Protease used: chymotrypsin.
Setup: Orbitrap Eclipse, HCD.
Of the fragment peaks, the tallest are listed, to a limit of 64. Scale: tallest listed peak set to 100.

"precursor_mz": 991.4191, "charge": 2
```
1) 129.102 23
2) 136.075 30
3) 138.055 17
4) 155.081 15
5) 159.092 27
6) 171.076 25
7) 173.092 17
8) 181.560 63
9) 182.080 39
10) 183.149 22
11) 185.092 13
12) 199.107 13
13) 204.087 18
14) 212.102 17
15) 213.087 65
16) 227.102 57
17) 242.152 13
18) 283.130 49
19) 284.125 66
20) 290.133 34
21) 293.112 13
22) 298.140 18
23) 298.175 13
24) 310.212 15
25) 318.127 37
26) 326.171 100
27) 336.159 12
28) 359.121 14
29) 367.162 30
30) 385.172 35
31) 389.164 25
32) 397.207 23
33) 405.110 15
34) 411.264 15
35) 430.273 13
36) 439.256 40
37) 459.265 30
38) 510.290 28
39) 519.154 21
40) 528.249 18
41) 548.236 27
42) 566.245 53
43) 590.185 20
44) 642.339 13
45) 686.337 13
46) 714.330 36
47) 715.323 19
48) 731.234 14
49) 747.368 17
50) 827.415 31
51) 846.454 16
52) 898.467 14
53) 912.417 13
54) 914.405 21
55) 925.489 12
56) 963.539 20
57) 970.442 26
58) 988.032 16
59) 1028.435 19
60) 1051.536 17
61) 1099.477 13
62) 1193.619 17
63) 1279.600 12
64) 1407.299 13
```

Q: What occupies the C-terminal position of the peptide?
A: It is tyrosine (Y).

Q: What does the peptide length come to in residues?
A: 17 amino acid residues.

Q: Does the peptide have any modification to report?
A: Yes, it bears carbamidomethylation on C9.

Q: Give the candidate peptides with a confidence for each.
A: WMAPEVIAC[Carbamidomethyl]DENPDATY
How sure: almost certain, 99%

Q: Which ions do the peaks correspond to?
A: 326.171 (internal PEV), 284.125 (internal PDA), 566.245 (y5), 283.130 (y2), 439.256 (internal PEVI), 182.080 (y1), 318.127 (b2), 714.330 (b6), 385.172 (internal PDAT), 290.133 (a2), 827.415 (b7), 136.075 (Imm-Y), 510.290 (internal PEVIA), 159.092 (Imm-W), 548.236 (y5-H2O), 389.164 (b3), 397.207 (internal APEV), 519.154 (internal C[Carbamidomethyl]DEN), 298.140 (internal APE), 405.110 (internal C[Carbamidomethyl]DE), 359.121 (internal DEN), 686.337 (a6), 336.159 (y3-H2O)

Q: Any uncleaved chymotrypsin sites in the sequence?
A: 1 left uncut: after W1.

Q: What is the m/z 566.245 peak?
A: The ion observed at m/z 566.245 is y5. It represents the last 5 residues (PDATY), charge 1+.

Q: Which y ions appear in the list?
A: y1, y2 and y5.